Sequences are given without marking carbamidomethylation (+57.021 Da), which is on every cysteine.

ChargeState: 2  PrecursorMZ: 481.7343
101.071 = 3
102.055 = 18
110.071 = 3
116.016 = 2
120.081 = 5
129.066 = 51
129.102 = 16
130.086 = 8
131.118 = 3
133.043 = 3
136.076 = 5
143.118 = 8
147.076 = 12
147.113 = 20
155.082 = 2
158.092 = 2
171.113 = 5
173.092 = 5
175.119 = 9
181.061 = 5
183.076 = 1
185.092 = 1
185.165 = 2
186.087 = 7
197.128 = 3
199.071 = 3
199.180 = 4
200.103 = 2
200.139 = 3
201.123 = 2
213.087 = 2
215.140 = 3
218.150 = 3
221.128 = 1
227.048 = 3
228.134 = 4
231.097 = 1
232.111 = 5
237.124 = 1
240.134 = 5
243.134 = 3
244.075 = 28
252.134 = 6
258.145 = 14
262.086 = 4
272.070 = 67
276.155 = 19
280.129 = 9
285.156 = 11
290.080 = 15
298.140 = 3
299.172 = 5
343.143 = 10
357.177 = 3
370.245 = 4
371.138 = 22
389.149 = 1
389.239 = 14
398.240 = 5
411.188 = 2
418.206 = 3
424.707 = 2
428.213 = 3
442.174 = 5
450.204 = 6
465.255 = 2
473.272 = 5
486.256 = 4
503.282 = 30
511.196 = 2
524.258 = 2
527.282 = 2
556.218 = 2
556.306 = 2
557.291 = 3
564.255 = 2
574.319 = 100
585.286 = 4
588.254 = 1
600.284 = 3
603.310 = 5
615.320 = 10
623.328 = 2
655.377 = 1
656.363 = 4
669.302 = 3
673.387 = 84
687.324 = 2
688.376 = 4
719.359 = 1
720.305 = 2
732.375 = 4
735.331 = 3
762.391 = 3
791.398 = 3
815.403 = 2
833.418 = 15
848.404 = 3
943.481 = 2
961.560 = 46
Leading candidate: ECVANIEK (99%)
Mods: only the fixed ones
Share of listed intensity explained: 62%
Observed mass: 961.454 Da
Residues whose order the peaks leave open: none
Peaks accounted for: a1 = 102.055; y1-H2O = 129.102; y1-NH3 = 130.086; immonium C(cam) = 133.043; int(VA-CO) = 143.118; y1 = 147.113; int(AN-CO) = 158.092; int(VA) = 171.113; int(AN) = 186.087; int(NI-CO) = 200.139; int(IE-CO) = 215.140; int(NI) = 228.134; int(IE) = 243.134; y2-H2O = 258.145; a2 = 262.086; b2-H2O = 272.070; y2 = 276.155; int(VAN) = 285.156; b2 = 290.080; int(ANI) = 299.172; int(NIE) = 357.177; b3-H2O = 371.138; b3 = 389.149; y3 = 389.239; int(VANI) = 398.240; int(ANIE) = 428.213; b4-H2O = 442.174; y4-NH3 = 486.256; y4 = 503.282; b5-H2O = 556.218; y5-H2O = 556.306; y5-NH3 = 557.291; y5 = 574.319; y6-H2O = 655.377; y6-NH3 = 656.363; b6-H2O = 669.302; y6 = 673.387; y7-H2O = 815.403; y7 = 833.418

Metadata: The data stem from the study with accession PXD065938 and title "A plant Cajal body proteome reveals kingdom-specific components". Species of origin: Nicotiana benthamiana. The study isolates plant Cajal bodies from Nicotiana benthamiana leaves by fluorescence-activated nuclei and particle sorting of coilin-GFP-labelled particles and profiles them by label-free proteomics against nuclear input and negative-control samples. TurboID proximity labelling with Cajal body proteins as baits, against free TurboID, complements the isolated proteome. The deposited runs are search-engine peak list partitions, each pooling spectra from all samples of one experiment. Sample details: material: leaf nuclear fractions and isolated Cajal bodies; extract: fluorescence-activated sorted nuclei and particles, crosslink reversed; method: label-free, Orbitrap Exploris 480, top20 HCD; pooled peak list. Protein digestion was performed with trypsin. Fragment peaks have been charge-reduced to 1+ wherever their charge could be determined.